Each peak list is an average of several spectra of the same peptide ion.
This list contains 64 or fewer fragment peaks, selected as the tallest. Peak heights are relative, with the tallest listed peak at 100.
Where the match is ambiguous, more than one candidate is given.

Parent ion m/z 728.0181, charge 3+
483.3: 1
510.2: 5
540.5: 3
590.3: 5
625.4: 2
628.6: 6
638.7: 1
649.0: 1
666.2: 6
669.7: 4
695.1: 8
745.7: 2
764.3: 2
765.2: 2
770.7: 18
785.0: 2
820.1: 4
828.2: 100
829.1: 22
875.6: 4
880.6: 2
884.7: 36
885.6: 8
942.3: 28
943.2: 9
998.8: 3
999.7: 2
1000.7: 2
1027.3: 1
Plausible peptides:
1) EGLDIDDSEEAKKDFETLK (almost certain)
Formula: C93H148N22O38
Matched intensity: 76%
Order not shown by the fragments: E1-G2, D7-S8, A11-K19
Fragment ions:
  510.2 b5-H2O
  540.5 y9^2
  590.3 y15^3
  628.6 y16^3
  666.2 y17^3
  669.7 y11^2
  764.3 b14-H2O^2
  770.7 y13^2
  828.2 y14^2
  875.6 y15-H2O^2
  884.7 y15^2
  942.3 y16^2
  998.8 y17^2

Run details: The sample was sourced from Plasmodium falciparum. Fragmentation was done with CID. Fragment tolerance: 0.5 m/z.